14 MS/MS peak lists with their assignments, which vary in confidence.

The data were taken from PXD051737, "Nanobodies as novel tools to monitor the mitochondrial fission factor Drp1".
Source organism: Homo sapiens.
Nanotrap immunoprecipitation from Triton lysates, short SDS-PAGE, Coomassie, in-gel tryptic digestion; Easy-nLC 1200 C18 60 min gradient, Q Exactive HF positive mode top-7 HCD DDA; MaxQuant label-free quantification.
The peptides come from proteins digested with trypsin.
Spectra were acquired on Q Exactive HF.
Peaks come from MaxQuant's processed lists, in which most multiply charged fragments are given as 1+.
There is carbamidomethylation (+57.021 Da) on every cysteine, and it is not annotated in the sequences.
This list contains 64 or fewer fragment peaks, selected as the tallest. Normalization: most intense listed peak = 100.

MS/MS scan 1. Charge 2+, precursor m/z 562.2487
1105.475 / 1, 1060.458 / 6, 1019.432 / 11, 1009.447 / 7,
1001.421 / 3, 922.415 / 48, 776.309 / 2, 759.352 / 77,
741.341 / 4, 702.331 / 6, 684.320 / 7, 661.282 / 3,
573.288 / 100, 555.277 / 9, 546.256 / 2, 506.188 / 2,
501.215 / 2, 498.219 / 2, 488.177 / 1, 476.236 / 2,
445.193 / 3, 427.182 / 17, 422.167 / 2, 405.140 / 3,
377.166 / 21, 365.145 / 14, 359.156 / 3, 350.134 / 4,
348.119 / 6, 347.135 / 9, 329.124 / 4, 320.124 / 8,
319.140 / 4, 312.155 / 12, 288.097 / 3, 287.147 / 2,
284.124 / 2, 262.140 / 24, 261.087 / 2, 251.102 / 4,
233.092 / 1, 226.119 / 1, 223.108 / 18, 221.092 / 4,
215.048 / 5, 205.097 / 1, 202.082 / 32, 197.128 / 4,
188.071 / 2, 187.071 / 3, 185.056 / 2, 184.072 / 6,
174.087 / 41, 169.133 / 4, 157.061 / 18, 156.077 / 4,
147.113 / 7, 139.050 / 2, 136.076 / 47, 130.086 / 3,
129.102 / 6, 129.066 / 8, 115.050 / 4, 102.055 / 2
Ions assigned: 147.113 (y1+), 262.140 (y2+), 377.166 (y3+), 476.236 (y4+), 573.288 (y5+), 287.147 (y5++), 702.331 (y6+), 759.352 (y7+), 922.415 (y8+), 1009.447 (y9+), 202.082 (b2+), 365.145 (b3+), 422.167 (b4+), 129.102 (y1-H2O+), 130.086 (y1-NH3+), 359.156 (y3-H2O+), 555.277 (y5-H2O+), 684.320 (y6-H2O+), 741.341 (y7-H2O+), 184.072 (b2-H2O+), 185.056 (b2-NH3+), 347.135 (b3-H2O+), 348.119 (b3-NH3+), 405.140 (b4-NH3+), 174.087 (a2+), 169.133 (int. PV-CO), 187.071 (int. GE), 197.128 (int. PV), 221.092 (int. YG), 223.108 (int. SY-CO), 233.092 (int. SY-H2O), 251.102 (int. SY), 284.124 (int. GEP), 312.155 (int. PVD), 350.134 (int. YGE), 427.182 (int. PVDD), 102.055 (imm. E), 136.076 (imm. Y)
Leading candidate: NSYGEPVDDK
Conf.: near certain
Elemental formula: C47H70N12O20 | Precursor error: -0.1 ppm | Cleavages seen: 9 of 9 | Specificity: one end was not made by the enzyme

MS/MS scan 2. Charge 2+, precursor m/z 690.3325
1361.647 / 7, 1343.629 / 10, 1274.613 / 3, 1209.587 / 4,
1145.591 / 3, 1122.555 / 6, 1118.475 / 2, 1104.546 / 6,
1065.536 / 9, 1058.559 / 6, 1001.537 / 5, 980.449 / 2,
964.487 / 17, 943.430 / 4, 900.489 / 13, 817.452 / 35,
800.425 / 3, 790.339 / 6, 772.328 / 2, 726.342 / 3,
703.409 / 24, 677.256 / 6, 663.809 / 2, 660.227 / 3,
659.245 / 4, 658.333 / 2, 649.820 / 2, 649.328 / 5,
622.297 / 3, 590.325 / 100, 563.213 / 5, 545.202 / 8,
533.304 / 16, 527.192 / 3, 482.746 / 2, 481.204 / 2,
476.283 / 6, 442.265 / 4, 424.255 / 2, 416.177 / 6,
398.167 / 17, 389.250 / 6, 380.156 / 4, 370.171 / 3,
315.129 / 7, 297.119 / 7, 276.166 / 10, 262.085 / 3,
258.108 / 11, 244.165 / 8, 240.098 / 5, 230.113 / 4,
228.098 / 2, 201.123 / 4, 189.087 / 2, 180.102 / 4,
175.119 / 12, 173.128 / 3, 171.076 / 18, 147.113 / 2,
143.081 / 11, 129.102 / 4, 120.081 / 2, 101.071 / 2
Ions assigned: 175.119 (y1+), 276.166 (y2+), 389.250 (y3+), 476.283 (y4+), 533.304 (y5+), 590.325 (y6+), 703.409 (y7+), 817.452 (y8+), 964.487 (y9+), 482.746 (y9++), 1065.536 (y10+), 1122.555 (y11+), 1209.587 (y12+), 171.076 (b2+), 258.108 (b3+), 315.129 (b4+), 416.177 (b5+), 563.213 (b6+), 677.256 (b7+), 790.339 (b8+), 800.425 (y8-NH3+), 900.489 (y9-CH4SO+), 1001.537 (y10-CH4SO+), 1058.559 (y11-CH4SO+), 1104.546 (y11-H2O+), 1145.591 (y12-CH4SO+), 240.098 (b3-H2O+), 297.119 (b4-H2O+), 398.167 (b5-H2O+), 545.202 (b6-H2O+), 659.245 (b7-H2O+), 660.227 (b7-NH3+), 726.342 (b8-CH4SO+), 772.328 (b8-H2O+), 143.081 (a2+), 230.113 (a3+), 658.333 (precursor-CH4SO++), 173.128 (int. SL-CO), 201.123 (int. SL), 262.085 (int. M[Oxidation]N)
Leading candidate: [Delta:H(2)C(2)]-SGSGTM[Oxidation]NLGGSLTR
Conf.: likely

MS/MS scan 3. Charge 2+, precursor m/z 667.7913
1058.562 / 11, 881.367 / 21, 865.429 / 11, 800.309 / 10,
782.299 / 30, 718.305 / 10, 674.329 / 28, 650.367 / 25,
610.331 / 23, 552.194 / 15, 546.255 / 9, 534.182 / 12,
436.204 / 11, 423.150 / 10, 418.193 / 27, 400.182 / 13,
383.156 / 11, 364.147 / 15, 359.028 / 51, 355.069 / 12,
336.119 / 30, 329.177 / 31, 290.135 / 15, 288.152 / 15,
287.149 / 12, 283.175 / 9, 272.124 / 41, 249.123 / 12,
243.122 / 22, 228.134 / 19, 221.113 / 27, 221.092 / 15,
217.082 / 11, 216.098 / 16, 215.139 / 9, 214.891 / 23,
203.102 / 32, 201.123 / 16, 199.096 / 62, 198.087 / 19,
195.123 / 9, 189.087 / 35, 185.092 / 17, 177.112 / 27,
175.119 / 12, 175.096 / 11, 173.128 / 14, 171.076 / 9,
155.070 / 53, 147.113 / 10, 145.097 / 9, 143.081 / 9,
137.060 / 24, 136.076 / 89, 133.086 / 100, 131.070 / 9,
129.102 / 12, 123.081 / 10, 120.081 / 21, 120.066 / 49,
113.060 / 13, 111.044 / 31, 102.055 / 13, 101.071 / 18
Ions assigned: 120.066 (y1+), 221.113 (y2+), 436.204 (y4+), 221.092 (b2+), 336.119 (b3+), 423.150 (b4+), 552.194 (b5+), 800.309 (b7+), 102.055 (y1-H2O+), 203.102 (y2-H2O+), 290.135 (y3-H2O+), 418.193 (y4-H2O+), 534.182 (b5-H2O+), 782.299 (b7-H2O+), 881.367 (b8-H2O+), 364.147 (int. SEF), 101.071 (imm. Q), 120.081 (imm. F), 136.076 (imm. Y)
Leading candidate: YGDSEFTVQSTT
Conf.: near certain
Elemental formula: C57H83N13O24 | Precursor error: +0.5 ppm | Cleavages seen: 8 of 11 | Specificity: one end was not made by the enzyme

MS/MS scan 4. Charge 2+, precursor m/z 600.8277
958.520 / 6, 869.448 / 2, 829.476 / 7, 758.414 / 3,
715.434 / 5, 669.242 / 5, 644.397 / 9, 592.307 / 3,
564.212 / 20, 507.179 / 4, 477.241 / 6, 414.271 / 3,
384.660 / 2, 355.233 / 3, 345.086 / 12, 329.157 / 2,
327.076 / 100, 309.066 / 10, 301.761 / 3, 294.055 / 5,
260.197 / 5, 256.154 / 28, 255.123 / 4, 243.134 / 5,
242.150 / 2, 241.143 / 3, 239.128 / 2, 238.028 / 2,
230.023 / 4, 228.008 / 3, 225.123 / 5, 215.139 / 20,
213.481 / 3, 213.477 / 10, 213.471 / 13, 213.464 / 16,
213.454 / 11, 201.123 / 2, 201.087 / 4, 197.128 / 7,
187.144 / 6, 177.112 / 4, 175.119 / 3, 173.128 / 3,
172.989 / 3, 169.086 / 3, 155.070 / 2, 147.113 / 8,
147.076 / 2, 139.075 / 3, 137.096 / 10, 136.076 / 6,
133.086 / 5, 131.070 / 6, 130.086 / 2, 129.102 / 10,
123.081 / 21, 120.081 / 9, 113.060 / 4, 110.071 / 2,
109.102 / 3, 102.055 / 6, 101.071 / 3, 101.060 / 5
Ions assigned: 147.113 (y1+), 260.197 (y2+), 644.397 (y6+), 715.434 (y7+), 829.476 (y8+), 958.520 (y9+), 243.134 (b2+), 129.102 (y1-H2O+), 130.086 (y1-NH3+), 225.123 (b2-H2O+), 102.055 (a1+), 215.139 (a2+)
Leading candidate: ELENAGVEVLK
Conf.: very likely
Elemental formula: C52H89N13O19 | Precursor error: +0.9 ppm | Cleavages seen: 6 of 10 | Specificity: one end was not made by the enzyme

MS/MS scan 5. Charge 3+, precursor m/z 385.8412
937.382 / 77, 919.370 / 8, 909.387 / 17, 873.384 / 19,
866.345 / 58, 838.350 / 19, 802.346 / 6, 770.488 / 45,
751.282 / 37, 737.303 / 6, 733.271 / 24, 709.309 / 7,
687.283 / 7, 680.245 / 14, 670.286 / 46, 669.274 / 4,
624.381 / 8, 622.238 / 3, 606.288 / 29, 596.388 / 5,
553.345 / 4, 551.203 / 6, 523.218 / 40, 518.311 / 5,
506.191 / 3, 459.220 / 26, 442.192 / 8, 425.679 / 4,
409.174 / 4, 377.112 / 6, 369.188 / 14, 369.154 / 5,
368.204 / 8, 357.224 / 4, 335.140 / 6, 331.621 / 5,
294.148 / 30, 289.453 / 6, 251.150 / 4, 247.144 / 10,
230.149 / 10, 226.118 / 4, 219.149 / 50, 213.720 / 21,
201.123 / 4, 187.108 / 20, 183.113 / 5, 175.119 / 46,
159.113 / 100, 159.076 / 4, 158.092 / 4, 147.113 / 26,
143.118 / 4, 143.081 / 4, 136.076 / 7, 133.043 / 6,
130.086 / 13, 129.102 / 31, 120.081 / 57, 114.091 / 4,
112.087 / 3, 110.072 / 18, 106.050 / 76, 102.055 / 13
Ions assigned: 106.050 (y1+), 187.108 (b2+), 737.303 (b6+), 369.154 (b6++), 866.345 (b7+), 937.382 (b8+), 201.123 (y2-H2O+), 802.346 (b7-CH4SO+), 873.384 (b8-CH4SO+), 919.370 (b8-H2O+), 159.113 (a2+), 709.309 (a6+), 838.350 (a7+), 909.387 (a8+), 551.203 (int. EM[Oxidation]HH), 102.055 (imm. E), 110.072 (imm. H)
Leading candidate: SVEM[Oxidation]HHEALS
Conf.: very likely
Elemental formula: C47H74N14O18S | Precursor error: -0.7 ppm | Cleavages seen: 5 of 9 | Specificity: one end was not made by the enzyme

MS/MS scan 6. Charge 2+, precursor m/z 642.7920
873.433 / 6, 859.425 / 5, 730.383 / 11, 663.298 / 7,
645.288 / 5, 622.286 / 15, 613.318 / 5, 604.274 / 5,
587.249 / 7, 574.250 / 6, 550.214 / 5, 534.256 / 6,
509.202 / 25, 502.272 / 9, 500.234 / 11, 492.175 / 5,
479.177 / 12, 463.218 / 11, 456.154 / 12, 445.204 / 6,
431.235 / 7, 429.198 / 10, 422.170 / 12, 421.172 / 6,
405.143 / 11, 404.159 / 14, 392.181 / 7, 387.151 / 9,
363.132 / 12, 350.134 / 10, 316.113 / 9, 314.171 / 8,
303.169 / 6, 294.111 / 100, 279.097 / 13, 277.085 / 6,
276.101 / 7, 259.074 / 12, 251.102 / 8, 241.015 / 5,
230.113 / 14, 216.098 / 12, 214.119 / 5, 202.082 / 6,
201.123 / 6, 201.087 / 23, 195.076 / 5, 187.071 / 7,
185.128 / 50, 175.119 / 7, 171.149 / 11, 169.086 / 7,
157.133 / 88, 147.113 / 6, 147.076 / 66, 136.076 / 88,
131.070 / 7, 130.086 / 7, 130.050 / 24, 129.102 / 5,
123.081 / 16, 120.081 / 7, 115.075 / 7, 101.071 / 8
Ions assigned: 147.076 (y1+), 294.111 (y2+), 422.170 (y3+), 509.202 (y4+), 622.286 (y5+), 185.128 (b2+), 463.218 (b4+), 534.256 (b5+), 663.298 (b6+), 130.050 (y1-NH3+), 230.113 (y2-CH4SO+), 276.101 (y2-H2O+), 277.085 (y2-NH3+), 404.159 (y3-H2O+), 405.143 (y3-NH3+), 492.175 (y4-NH3+), 604.274 (y5-H2O+), 445.204 (b4-H2O+), 645.288 (b6-H2O+), 157.133 (a2+), 187.071 (int. DA), 201.087 (int. AE), 201.123 (int. LS), 216.098 (int. SQ), 251.102 (int. YD-CO), 279.097 (int. YD), 314.171 (int. AEL), 316.113 (int. DAE), 350.134 (int. YDA), 363.132 (int. SQM[Oxidation]), 392.181 (int. LYD), 429.198 (int. DAEL), 479.177 (int. YDAE), 101.071 (imm. Q), 136.076 (imm. Y)
Leading candidate: ALYDAELSQM[Oxidation]Q
Conf.: near certain
Elemental formula: C54H85N13O21S | Precursor error: -0.7 ppm | Cleavages seen: 8 of 10 | Specificity: one end was not made by the enzyme

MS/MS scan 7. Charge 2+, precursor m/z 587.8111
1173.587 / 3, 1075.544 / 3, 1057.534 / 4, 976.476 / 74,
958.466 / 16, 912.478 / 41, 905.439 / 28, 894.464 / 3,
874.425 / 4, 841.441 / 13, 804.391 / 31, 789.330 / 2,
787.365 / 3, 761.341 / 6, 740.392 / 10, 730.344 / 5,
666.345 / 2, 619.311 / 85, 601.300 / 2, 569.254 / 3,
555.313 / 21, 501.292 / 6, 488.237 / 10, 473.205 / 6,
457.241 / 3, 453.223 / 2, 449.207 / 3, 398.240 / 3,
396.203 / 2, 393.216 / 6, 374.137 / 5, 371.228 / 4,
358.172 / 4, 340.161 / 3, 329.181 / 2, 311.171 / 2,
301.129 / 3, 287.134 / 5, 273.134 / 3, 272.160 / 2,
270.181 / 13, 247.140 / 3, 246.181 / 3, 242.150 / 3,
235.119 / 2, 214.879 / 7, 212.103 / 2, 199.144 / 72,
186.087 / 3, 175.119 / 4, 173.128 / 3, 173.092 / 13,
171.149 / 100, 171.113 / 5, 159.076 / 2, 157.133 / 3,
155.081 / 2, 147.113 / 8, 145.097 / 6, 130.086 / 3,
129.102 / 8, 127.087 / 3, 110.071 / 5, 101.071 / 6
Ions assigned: 147.113 (y1+), 246.181 (y2+), 393.216 (y3+), 619.311 (y5+), 804.391 (y7+), 905.439 (y8+), 453.223 (y8++), 976.476 (y9+), 1075.544 (y10+), 199.144 (b2+), 270.181 (b3+), 371.228 (b4+), 129.102 (y1-H2O+), 130.086 (y1-NH3+), 555.313 (y5-CH4SO+), 601.300 (y5-H2O+), 730.344 (y6-NH3+), 740.392 (y7-CH4SO+), 787.365 (y7-NH3+), 841.441 (y8-CH4SO+), 912.478 (y9-CH4SO+), 958.466 (y9-H2O+), 1057.534 (y10-H2O+), 171.149 (a2+), 145.097 (int. AT-CO), 155.081 (int. AT-H2O), 159.076 (int. TG), 171.113 (int. VA), 173.092 (int. AT), 186.087 (int. GQ), 272.160 (int. VAT), 287.134 (int. TGQ), 329.181 (int. VATG), 358.172 (int. ATGQ), 374.137 (int. PEM[Oxidation]), 473.205 (int. PEM[Oxidation]V), 101.071 (imm. Q)
Leading candidate: VVATGQPEM[Oxidation]VK
Conf.: near certain
Elemental formula: C50H87N13O17S | Precursor error: +1.1 ppm | Cleavages seen: 8 of 10 | Specificity: one end was not made by the enzyme

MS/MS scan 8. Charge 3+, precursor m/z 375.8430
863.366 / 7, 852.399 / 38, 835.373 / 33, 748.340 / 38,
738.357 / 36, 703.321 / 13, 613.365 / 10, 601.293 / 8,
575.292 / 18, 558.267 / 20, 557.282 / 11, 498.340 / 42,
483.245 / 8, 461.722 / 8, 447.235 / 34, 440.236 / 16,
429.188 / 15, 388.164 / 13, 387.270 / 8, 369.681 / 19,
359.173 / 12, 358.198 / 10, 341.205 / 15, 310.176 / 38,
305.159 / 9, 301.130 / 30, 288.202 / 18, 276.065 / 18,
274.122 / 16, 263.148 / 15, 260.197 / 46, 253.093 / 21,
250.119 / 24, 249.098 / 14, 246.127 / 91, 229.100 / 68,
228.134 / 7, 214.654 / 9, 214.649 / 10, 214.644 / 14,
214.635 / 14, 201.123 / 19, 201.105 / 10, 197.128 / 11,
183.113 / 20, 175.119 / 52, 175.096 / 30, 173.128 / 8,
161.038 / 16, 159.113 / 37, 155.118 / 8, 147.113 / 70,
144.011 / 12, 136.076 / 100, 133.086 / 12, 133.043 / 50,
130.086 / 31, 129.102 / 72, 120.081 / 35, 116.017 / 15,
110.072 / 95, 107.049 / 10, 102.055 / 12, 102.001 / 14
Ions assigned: 147.113 (y1+), 310.176 (y2+), 447.235 (y3+), 575.292 (y4+), 738.357 (y5+), 369.681 (y5++), 852.399 (y6+), 483.245 (y7++), 274.122 (b2+), 388.164 (b3+), 129.102 (y1-H2O+), 130.086 (y1-NH3+), 557.282 (y4-H2O+), 558.267 (y4-NH3+), 835.373 (y6-NH3+), 133.043 (a1+), 246.127 (a2+), 228.134 (int. LN), 301.130 (int. HY), 429.188 (int. YQH), 110.072 (imm. H), 136.076 (imm. Y)
Leading candidate: CLNYQHYK
Conf.: near certain
Elemental formula: C50H72N14O14S | Precursor error: -0.1 ppm | Cleavages seen: 7 of 7 | Specificity: one end was not made by the enzyme

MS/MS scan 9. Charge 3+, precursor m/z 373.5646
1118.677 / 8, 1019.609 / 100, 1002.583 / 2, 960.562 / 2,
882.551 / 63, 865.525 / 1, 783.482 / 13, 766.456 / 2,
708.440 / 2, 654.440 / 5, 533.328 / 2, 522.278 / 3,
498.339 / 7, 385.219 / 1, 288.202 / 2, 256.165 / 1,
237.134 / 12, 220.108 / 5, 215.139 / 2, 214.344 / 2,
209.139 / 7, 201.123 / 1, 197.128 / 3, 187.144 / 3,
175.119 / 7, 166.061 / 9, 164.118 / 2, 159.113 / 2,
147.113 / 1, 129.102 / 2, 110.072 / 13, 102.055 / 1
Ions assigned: 175.119 (y1+), 288.202 (y2+), 498.339 (y4+), 654.440 (y5+), 783.482 (y6+), 882.551 (y7+), 1019.609 (y8+), 237.134 (b2+), 766.456 (y6-NH3+), 865.525 (y7-NH3+), 1002.583 (y8-NH3+), 209.139 (a2+), 1118.677 (precursor+), 385.219 (int. VER), 522.278 (int. HVER), 102.055 (imm. E), 110.072 (imm. H)
Leading candidate: VHVERPILR
Conf.: near certain
Elemental formula: C50H87N17O12 | Precursor error: -0.0 ppm | Cleavages seen: 7 of 8 | Specificity: one end was not made by the enzyme

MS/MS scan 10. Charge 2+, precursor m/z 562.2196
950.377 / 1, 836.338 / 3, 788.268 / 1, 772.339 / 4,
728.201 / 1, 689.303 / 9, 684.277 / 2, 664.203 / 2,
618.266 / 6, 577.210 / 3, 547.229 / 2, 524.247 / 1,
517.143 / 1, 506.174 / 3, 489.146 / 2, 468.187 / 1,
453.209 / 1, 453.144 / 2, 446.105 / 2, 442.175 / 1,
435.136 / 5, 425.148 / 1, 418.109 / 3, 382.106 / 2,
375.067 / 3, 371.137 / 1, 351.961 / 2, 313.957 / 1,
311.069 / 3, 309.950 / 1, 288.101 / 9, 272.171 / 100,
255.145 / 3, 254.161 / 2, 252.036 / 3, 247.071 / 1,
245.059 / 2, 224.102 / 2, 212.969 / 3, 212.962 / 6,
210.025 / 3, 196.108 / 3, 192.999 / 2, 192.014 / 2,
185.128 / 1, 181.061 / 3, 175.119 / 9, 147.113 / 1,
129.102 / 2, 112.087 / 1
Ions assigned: 175.119 (y1+), 272.171 (y2+), 547.229 (y4+), 618.266 (y5+), 689.303 (y6+), 836.338 (y7+), 288.101 (b2+), 435.136 (b3+), 506.174 (b4+), 577.210 (b5+), 254.161 (y2-H2O+), 255.145 (y2-NH3+), 772.339 (y7-CH4SO+), 371.137 (b3-CH4SO+), 418.109 (b3-NH3+), 442.175 (b4-CH4SO+), 489.146 (b4-NH3+), 788.268 (b7-CH4SO+), 112.087 (imm. R-NH3)
Leading candidate: [Acetyl]-NMM[Oxidation]AACDPR
Conf.: very likely
Elemental formula: C42H70N14O16S3 | Precursor error: -0.9 ppm | Cleavages seen: 6 of 8

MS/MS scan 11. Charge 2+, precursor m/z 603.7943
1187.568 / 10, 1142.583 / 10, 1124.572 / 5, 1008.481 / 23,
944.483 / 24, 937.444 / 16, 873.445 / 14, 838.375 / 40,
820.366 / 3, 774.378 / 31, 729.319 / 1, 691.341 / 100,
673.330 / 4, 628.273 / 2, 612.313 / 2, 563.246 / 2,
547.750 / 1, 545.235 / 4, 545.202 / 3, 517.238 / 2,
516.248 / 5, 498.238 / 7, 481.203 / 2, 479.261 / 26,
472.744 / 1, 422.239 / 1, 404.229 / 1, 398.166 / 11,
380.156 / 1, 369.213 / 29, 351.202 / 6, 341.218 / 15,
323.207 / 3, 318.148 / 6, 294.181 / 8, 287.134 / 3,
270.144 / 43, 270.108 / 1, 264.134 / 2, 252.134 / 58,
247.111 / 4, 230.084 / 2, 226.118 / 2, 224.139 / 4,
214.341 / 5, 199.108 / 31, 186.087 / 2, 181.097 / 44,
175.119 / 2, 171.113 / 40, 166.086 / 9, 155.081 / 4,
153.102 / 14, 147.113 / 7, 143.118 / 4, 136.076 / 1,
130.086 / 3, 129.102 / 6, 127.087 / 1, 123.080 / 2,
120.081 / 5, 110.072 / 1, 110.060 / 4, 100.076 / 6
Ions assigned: 147.113 (y1+), 294.181 (y2+), 422.239 (y3+), 479.261 (y4+), 691.341 (y6+), 838.375 (y7+), 937.444 (y8+), 1008.481 (y9+), 199.108 (b2+), 270.144 (b3+), 369.213 (b4+), 516.248 (b5+), 129.102 (y1-H2O+), 130.086 (y1-NH3+), 404.229 (y3-H2O+), 673.330 (y6-H2O+), 774.378 (y7-CH4SO+), 820.366 (y7-H2O+), 873.445 (y8-CH4SO+), 944.483 (y9-CH4SO+), 181.097 (b2-H2O+), 252.134 (b3-H2O+), 351.202 (b4-H2O+), 498.238 (b5-H2O+), 171.113 (a2+), 341.218 (a4+), 186.087 (int. GQ), 247.111 (int. VM[Oxidation]), 270.108 (int. PDG), 318.148 (int. AVM[Oxidation]), 398.166 (int. PDGQ), 545.235 (int. PDGQF), 120.081 (imm. F)
Leading candidate: [Delta:H(2)C(2)]-ATAVM[Oxidation]PDGQFK
Conf.: very likely
Precursor error: -0.8 ppm | Cleavages seen: 8 of 10

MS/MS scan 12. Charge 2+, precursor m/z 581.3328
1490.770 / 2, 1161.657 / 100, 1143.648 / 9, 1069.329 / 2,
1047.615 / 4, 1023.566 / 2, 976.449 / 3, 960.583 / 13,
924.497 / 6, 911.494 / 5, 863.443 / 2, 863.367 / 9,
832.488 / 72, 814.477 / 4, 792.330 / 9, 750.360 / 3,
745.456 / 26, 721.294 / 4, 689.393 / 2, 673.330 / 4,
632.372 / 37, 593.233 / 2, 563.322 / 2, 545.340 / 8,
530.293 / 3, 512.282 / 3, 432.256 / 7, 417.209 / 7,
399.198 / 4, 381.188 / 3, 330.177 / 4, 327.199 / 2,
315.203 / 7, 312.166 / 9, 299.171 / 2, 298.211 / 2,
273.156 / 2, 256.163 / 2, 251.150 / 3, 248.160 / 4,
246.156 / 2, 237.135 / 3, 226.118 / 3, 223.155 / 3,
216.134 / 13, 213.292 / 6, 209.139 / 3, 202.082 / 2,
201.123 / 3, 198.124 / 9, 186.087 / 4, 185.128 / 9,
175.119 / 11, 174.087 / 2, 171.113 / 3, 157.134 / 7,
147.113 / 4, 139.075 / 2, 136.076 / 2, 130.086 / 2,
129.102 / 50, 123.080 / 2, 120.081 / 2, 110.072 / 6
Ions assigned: 175.119 (y1+), 246.156 (y2+), 432.256 (y4+), 545.340 (y5+), 632.372 (y6+), 745.456 (y7+), 832.488 (y8+), 960.583 (y9+), 1047.615 (y10+), 202.082 (b3+), 330.177 (b4+), 417.209 (b5+), 530.293 (b6+), 814.477 (y8-H2O+), 312.166 (b4-H2O+), 399.198 (b5-H2O+), 512.282 (b6-H2O+), 174.087 (a3+), 1161.657 (precursor+), 171.113 (int. VA), 198.124 (int. SK-H2O), 201.123 (int. SI), 216.134 (int. SK), 273.156 (int. GSK)
Leading candidate: GGSKSISISVAR
Conf.: near certain
Elemental formula: C48H88N16O17 | Precursor error: -0.2 ppm | Cleavages seen: 9 of 11 | Specificity: one end was not made by the enzyme

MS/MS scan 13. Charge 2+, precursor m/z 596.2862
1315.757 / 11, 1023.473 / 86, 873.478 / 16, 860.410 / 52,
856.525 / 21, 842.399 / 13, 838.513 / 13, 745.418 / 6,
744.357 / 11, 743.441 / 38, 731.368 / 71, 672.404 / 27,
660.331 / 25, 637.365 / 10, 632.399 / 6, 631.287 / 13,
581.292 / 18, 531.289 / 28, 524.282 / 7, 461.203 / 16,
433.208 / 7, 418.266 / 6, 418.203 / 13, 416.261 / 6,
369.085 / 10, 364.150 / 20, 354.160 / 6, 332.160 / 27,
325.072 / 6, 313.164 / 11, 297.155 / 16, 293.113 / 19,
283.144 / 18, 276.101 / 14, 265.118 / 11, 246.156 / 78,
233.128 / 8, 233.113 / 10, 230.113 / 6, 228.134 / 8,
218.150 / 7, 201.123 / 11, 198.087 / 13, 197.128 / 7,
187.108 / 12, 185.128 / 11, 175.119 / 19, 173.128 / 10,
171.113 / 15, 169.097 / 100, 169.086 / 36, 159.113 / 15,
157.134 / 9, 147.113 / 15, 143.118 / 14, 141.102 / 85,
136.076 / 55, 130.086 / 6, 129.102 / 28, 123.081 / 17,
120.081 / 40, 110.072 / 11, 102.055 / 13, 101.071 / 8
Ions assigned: 175.119 (y1+), 246.156 (y2+), 418.203 (y4+), 531.289 (y5+), 660.331 (y6+), 731.368 (y7+), 860.410 (y8+), 1023.473 (y9+), 169.097 (b2+), 332.160 (b3+), 461.203 (b4+), 842.399 (y8-H2O+), 141.102 (a2+), 433.208 (a4+), 143.118 (int. LG-CO), 171.113 (int. LG), 265.118 (int. YE-CO), 293.113 (int. YE), 364.150 (int. AYE), 102.055 (imm. E), 136.076 (imm. Y)
Leading candidate: [Delta:H(2)C(2)]-AAYEAELGDAR
Conf.: very likely
Precursor error: +0.9 ppm | Cleavages seen: 8 of 10

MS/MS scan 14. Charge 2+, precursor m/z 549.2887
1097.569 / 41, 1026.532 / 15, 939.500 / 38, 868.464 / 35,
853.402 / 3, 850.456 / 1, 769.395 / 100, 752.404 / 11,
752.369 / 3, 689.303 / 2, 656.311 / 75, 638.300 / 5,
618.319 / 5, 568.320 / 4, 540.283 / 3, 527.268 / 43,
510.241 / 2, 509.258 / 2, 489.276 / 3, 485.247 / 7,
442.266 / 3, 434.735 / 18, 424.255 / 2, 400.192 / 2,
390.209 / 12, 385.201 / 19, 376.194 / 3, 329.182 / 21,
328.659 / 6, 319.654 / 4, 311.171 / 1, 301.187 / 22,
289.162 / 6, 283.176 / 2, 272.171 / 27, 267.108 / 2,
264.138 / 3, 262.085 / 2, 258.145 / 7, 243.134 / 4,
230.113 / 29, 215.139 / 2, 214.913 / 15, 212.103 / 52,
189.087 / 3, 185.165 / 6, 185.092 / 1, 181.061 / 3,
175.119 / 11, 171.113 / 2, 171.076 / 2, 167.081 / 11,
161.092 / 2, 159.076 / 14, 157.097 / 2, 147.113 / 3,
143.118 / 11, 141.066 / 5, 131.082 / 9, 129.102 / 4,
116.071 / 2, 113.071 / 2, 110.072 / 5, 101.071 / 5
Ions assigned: 175.119 (y1+), 289.162 (y2+), 390.209 (y3+), 527.268 (y4+), 656.311 (y5+), 328.659 (y5++), 769.395 (y6+), 385.201 (y6++), 868.464 (y7+), 434.735 (y7++), 939.500 (y8+), 1026.532 (y9+), 159.076 (b2+), 230.113 (b3+), 329.182 (b4+), 442.266 (b5+), 509.258 (y4-H2O+), 510.241 (y4-NH3+), 638.300 (y5-H2O+), 319.654 (y5-H2O++), 752.369 (y6-NH3+), 376.194 (y6-H2O++), 850.456 (y7-H2O+), 141.066 (b2-H2O+), 212.103 (b3-H2O+), 311.171 (b4-H2O+), 424.255 (b5-H2O+), 131.082 (a2+), 301.187 (a4+), 540.283 (precursor-H2O++), 1097.569 (precursor+), 143.118 (int. AV-CO), 171.113 (int. AV), 215.139 (int. IE-CO), 243.134 (int. IE), 258.145 (int. SAV), 267.108 (int. EH), 110.072 (imm. H)
Leading candidate: ASAVIEHTNR
Conf.: near certain
Elemental formula: C45H76N16O16 | Precursor error: +0.3 ppm | Cleavages seen: 9 of 9 | Specificity: one end was not made by the enzyme